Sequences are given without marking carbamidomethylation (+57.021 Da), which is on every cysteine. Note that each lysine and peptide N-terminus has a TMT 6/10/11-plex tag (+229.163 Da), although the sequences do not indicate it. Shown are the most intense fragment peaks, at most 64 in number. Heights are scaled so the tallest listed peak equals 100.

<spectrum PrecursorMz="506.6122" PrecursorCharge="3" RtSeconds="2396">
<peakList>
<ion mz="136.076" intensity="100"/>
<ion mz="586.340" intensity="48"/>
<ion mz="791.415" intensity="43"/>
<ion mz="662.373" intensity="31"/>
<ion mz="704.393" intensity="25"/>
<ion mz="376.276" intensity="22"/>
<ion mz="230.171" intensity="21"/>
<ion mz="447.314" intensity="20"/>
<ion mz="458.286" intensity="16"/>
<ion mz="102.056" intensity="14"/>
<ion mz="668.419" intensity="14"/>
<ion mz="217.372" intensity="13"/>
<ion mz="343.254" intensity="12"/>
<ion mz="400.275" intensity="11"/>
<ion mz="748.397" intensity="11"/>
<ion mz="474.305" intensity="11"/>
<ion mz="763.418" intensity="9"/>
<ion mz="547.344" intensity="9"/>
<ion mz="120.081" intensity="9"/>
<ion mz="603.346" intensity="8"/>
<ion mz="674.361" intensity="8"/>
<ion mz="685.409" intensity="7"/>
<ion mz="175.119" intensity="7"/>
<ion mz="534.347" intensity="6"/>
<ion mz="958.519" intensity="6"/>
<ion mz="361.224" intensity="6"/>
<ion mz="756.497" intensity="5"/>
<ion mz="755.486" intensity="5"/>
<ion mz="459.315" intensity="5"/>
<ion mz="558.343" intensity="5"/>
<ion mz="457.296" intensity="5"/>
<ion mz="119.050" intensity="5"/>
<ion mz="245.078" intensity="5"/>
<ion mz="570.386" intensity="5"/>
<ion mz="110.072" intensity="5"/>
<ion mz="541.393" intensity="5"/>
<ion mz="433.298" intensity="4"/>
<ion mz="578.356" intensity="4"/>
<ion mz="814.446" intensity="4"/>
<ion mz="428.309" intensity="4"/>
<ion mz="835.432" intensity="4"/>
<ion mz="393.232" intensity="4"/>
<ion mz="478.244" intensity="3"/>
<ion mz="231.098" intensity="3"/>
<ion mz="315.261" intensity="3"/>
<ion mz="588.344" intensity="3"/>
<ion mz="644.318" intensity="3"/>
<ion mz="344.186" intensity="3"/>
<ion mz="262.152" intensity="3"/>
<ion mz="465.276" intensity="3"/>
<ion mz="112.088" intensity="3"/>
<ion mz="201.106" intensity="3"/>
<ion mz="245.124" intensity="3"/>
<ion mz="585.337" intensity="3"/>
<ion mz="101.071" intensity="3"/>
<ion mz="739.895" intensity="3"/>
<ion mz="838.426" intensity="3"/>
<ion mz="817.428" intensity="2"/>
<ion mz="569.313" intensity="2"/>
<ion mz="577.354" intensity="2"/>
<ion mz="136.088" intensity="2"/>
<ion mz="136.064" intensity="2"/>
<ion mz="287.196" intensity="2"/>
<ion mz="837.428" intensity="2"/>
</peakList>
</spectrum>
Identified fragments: 586.340 [b3], 704.393 [y6], 230.171 [intact tag], 458.286 [b2], 102.056 [imm E], 343.254 [b1], 474.305 [y4], 603.346 [y5], 175.119 [y1], 361.224 [y3], 558.343 [a3], 814.446 [b5], 835.432 [y7], 315.261 [a1], 262.152 [y2], 112.088 [imm R-NH3], 245.124 [y2-NH3], 585.337 [y5-H2O], 101.071 [imm Q], 817.428 [y7-H2O], 569.313 [b3-NH3]
Best match: LDQPMTEIVSR [high]
Mods: only the fixed ones | Molecular formula: C62[13C]4H113N16[15N]O21S | Mass error: +1.7 ppm | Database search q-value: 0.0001 | Order taken from the database: none

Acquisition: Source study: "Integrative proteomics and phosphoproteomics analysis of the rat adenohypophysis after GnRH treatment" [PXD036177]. The sample was obtained from Rattus norvegicus. Conditions of this sample: material: adenohypophysis; multiplexed conditions: negative control and GnRH (gonadorelin) treated. Protein digestion was performed with trypsin. Peptides were fragmented with HCD and the spectra were recorded on Q Exactive HF.